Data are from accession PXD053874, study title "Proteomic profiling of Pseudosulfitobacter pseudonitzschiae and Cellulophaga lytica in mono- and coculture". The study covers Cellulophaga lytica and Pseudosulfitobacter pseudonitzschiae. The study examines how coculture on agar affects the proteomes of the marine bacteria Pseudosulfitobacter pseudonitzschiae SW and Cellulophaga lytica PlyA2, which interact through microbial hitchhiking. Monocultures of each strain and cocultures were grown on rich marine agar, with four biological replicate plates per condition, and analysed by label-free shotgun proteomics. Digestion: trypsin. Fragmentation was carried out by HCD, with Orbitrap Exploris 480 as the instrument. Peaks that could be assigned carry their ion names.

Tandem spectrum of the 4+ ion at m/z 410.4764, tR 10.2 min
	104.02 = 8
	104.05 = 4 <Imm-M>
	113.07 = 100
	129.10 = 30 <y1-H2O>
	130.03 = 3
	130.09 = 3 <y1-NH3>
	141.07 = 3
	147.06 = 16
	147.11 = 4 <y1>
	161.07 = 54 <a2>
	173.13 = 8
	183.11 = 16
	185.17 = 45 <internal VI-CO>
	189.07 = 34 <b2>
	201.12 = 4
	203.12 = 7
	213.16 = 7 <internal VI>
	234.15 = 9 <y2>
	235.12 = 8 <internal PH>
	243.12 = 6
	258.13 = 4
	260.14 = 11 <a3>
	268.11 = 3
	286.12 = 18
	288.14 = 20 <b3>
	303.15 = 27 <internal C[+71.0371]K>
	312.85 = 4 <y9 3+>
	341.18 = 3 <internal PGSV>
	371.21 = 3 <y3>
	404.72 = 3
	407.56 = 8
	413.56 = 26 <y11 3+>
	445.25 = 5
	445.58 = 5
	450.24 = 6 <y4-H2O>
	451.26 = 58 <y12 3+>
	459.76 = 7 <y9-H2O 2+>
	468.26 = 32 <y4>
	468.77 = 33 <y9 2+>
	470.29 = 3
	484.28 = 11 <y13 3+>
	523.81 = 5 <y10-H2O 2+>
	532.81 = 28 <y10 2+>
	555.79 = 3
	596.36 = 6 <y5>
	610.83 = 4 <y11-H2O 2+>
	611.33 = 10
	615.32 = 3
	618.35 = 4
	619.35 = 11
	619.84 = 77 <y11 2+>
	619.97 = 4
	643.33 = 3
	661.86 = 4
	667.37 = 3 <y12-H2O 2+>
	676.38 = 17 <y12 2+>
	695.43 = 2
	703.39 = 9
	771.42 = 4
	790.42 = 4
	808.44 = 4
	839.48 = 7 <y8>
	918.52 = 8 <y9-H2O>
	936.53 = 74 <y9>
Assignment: GMVIC[+71.0371]KPGSVKPHSK
Match probability: 90%
Protein: Elongation factor Tu (tuf, F0RA37)
Location: 291-305
Species: Cellulophaga lytica
Observed mass: 1637.876 Da